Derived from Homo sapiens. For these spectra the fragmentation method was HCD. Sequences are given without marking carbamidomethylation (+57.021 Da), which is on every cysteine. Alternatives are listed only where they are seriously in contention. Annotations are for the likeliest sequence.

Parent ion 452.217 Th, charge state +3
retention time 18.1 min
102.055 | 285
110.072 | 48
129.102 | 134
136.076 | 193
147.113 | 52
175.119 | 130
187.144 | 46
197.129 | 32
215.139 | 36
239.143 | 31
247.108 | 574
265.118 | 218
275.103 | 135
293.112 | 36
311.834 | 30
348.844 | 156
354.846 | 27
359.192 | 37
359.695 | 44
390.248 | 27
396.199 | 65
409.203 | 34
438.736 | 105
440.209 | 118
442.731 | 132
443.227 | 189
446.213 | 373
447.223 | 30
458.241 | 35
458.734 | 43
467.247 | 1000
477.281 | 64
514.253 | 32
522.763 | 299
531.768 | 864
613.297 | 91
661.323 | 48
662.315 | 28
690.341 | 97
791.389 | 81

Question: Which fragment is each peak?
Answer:
175.119	y(1) +R
390.248	y(3) +SK
477.281	y(4) +S
239.143	y(4)^2+
438.736	y(8)^2+
467.247	y(9)^2+ +G
311.834	y(9)^3+
531.768	y(10)^2+ +E
354.846	y(10)^3+
613.297	y(11)^2+ +Y
409.203	y(11)^3+
293.112	b(2) +EY
458.241	y(9)-H2O^2+
458.734	y(9)-NH3^2+
522.763	y(10)-H2O^2+
275.103	b(2)-H2O
102.055	a(1)
265.118	a(2)
446.213	precursor-H2O^3+
136.076	immonium Y

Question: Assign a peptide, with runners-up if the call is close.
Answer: EYEGGRGESSKR
Confidence in the match: 0.99
Competing matches: none in contention